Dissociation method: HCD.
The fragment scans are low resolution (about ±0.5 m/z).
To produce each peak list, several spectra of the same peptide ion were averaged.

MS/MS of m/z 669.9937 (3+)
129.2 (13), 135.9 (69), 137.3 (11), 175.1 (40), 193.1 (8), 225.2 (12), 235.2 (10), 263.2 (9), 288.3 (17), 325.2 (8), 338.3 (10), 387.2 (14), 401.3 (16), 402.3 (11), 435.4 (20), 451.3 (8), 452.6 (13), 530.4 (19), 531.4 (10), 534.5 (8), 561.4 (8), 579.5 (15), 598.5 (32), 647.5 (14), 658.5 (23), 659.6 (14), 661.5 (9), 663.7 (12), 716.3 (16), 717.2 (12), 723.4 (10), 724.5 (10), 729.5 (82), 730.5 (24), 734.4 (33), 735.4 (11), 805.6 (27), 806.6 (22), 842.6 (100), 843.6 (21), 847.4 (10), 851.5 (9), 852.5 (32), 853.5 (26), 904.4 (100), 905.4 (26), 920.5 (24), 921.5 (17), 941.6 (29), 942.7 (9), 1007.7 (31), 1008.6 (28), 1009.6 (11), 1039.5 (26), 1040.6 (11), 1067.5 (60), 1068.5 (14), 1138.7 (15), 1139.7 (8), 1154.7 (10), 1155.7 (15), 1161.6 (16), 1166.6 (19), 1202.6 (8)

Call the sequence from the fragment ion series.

Precursor at m/z 669.9937 and 3+, hence neutral mass 2006.959 Da.

With water plus a proton (19.018) as the starting point, the y ladder from the C-terminus reads:
y1 175.1: +156.1 = R
y2 288.3: +113.2 = L/I
y3 435.4: +147.1 = F
y4 598.5: +163.1 = Y
y5 729.5: +131.0 = M
y6 842.6: +113.1 = L/I
y7 941.6: +99.0 = V
y9 1161.6: +220.0 = tentatively G + Y, order unknown
Difference between MH+ and the last y ion: 846.4 = an unread stretch

b series, read from the N-terminus, beginning at a proton (1.007):
b? 387.2: +386.2 = an unread stretch
b? 647.5: +260.3 = tentatively E + M, or F + L/I, or L/I + M(+15.99), or P + Y, order unknown
b? 734.4: +86.9 = S
b? 847.4: +113.0 = L/I
b? 904.4: +57.0 = G
b? 1067.5: +163.1 = Y
b? 1166.6: +99.1 = V

Putting the steps together: <386.2><260.3>SLGYVLMYFLR. This is not a full sequence. Mass does not tell L from I, so L stands for either.

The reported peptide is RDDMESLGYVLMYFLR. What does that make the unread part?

The gap of 386.2 is RDD, calculated 386.155.
The gap of 260.3 is ME, calculated 260.083.
Whole peptide: calculated 2006.959 Da, measured 2006.959.

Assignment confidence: very high
Interpreted peaks: 842.6 -> y6, 904.4 -> b8, 729.5 -> y5, 1067.5 -> b9, 175.1 -> y1, 734.4 -> b6, 598.5 -> y4, 941.6 -> y7, 905.4 -> b8 13C, 730.5 -> y5 13C, 843.6 -> y6 13C, 435.4 -> y3, 1166.6 -> b10, 288.3 -> y2, 716.3 -> b6-H2O, 1161.6 -> y9, 387.2 -> b3, 647.5 -> b5, 1068.5 -> b9 13C, 129.2 -> a1, 735.4 -> b6 13C, 847.4 -> b7, 942.7 -> y7 13C, 534.5 -> b9 2+